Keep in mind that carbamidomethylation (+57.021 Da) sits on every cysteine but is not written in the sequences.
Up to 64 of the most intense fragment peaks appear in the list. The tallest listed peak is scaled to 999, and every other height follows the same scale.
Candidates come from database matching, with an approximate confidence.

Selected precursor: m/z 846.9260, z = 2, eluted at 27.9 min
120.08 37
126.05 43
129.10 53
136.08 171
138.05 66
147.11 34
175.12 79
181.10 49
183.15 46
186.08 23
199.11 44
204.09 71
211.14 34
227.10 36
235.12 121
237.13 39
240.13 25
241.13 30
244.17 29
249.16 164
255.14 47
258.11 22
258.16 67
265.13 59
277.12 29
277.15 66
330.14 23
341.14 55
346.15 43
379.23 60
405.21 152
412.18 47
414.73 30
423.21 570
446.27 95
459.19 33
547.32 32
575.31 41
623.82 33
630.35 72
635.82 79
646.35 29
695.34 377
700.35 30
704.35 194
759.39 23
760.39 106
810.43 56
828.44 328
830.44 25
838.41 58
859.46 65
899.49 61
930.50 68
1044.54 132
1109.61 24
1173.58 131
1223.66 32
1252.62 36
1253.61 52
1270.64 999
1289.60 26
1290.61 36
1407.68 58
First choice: WVHPENAVNAEASLR, probability 99%
Molecular formula: C74H113N23O23
Precursor mass error: -0.3 ppm
Source protein: Probable JmjC domain-containing histone demethylation protein 2C (JMJD1C, Q15652)
Taxon: Homo sapiens
Neutral mass: 1691.837 Da
Order not fixed by the main ion series: W1-V2, A12-L14
Fragment assignments:
175.12	y1
446.27	y4
575.31	y5
646.35	y6
760.39	y7
859.46	y8
930.50	y9
1044.54	y10
1173.58	y11
1270.64	y12
635.82	y12++
1407.68	y13
704.35	y13++
423.21	b3
1252.62	y12-H2O
1253.61	y12-NH3
695.34	y13-H2O++
405.21	b3-H2O
258.16	a2
838.41	precursor-NH3++
199.11	internal PE-CO
227.10	internal PE
235.12	internal HP
237.13	internal VH
341.14	internal PEN
412.18	internal PENA

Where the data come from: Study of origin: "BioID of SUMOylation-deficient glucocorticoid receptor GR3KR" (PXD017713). Sample source (organism): Homo sapiens. Conditions of this sample: strain: Flp-In 293 T-REx; material: cells; genotype: BirA*-GR3KR SUMOylation-deficient glucocorticoid receptor (K277,293,703R), tetracycline-inducible; treatment: dexamethasone; time: 6 h; extract: Strep-Tactin biotin pull-down. The sample was digested using trypsin. The fragmentation method was HCD, and the measurements were made on LTQ Orbitrap Elite.